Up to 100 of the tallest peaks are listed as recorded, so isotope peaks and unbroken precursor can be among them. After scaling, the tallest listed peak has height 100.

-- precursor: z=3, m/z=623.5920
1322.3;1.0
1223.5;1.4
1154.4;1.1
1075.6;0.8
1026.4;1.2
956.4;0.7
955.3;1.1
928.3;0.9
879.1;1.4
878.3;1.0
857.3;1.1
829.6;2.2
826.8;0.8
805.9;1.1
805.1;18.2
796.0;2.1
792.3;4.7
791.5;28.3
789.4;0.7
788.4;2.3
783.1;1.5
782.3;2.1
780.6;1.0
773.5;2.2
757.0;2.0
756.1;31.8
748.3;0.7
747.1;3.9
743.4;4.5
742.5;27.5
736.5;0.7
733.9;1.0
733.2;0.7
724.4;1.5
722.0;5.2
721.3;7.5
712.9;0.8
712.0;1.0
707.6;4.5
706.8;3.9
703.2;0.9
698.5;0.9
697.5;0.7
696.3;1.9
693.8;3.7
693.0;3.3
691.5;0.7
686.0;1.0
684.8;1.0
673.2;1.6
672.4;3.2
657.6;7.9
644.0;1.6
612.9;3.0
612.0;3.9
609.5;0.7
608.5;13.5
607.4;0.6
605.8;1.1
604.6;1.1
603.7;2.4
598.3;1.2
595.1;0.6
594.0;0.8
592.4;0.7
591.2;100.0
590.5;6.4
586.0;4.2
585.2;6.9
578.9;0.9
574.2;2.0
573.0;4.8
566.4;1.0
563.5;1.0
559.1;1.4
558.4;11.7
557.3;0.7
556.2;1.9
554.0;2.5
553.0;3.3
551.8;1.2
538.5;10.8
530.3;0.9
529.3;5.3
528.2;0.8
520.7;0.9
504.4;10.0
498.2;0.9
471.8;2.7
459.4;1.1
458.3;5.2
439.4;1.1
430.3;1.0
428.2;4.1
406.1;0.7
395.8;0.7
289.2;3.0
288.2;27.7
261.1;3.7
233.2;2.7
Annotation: 288.2 is y(2) +IR; 538.5 is y(9)++; 657.6 is y(11)++ +AS[+79.9663]; 693.0 is y(12)++ +A; 721.3 is y(13)++ +G; 805.1 is y(14)++ +S[+79.9663]; 261.1 is b(2) +LF; 428.2 is b(3) +S[+79.9663]; 791.5 is b(14)++; 573.0 is y(10)-H3PO4++; 608.5 is y(11)-H3PO4++; 672.4 is y(13)-H3PO4++; 756.1 is y(14)-H3PO4++; 504.4 is y(14)-H3PO4+++; 829.6 is y(15)-H3PO4++; 458.3 is b(5)-H3PO4; 742.5 is b(14)-H3PO4++; 782.3 is b(14)-H2O++; 233.2 is a(2); 591.2 is parent-H3PO4+++; 459.4 is b(5)-H3PO4 13C
Proposed peptides:
1) LFS[+79.9663]GAAS[+79.9663]PTSSHYDIR | confident
Matched intensity: 68%
Bonds covered: 6 of 15
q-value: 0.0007
Measured neutral mass: 1867.754 Da
Order not shown by the fragments: L1-F2, A6-S7, P8-D14, I15-R16

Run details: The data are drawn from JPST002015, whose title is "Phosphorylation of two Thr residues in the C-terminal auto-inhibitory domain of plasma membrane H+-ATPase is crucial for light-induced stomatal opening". Sample: Arabidopsis thaliana. Recorded for this sample: material: guard cell protoplasts; extract: phosphopeptides (HAMMOC enrichment). The sample was digested using trypsin. Measured on LTQ Orbitrap. Low-resolution MS/MS; allow 0.5 m/z on fragment masses.